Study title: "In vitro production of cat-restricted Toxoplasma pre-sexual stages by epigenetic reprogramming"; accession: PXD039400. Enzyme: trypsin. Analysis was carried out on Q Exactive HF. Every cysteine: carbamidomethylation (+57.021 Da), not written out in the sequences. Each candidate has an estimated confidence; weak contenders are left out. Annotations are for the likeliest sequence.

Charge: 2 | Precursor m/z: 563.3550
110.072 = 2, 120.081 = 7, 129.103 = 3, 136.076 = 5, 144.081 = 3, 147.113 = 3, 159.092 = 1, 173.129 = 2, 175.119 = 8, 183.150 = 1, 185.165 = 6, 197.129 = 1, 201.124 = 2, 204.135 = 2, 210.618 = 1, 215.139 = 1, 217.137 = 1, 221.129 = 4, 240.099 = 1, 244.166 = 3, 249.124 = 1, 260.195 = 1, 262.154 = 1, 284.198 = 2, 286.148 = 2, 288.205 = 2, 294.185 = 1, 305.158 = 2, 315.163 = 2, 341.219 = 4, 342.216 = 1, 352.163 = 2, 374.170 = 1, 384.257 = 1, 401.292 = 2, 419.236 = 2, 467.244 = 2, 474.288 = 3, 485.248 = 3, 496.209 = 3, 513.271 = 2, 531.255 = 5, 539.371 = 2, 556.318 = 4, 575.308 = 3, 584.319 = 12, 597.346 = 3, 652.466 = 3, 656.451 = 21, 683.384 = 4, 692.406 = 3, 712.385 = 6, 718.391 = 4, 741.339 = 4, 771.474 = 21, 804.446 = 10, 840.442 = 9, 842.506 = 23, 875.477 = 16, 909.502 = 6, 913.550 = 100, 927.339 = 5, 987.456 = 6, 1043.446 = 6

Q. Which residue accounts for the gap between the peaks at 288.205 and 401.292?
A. Here the gap is 113.087, a match for leucine or isoleucine (L/I) with its residue mass of 113.084.

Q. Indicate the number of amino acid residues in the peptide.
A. The peptide has 11 residues.

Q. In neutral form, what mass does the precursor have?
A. 1124.695 Da, found by subtracting 1.00728 from the m/z and multiplying the difference by 2.

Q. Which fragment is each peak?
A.
  175.12 y(1)
  288.21 y(2)
  401.29 y(3)
  656.45 y(6)
  771.47 y(7)
  842.51 y(8)
  913.55 y(9)
  284.20 b(3)
  384.26 y(3)-NH3
  185.17 a(2)

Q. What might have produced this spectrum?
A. VIAADAALLLR [firm]

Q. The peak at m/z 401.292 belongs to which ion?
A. m/z 401.292 corresponds to y(3), i.e. the last 3 residues (LLR), charge 1+.

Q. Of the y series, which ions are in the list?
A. y1, y2, y3, y6, y7, y8 and y9.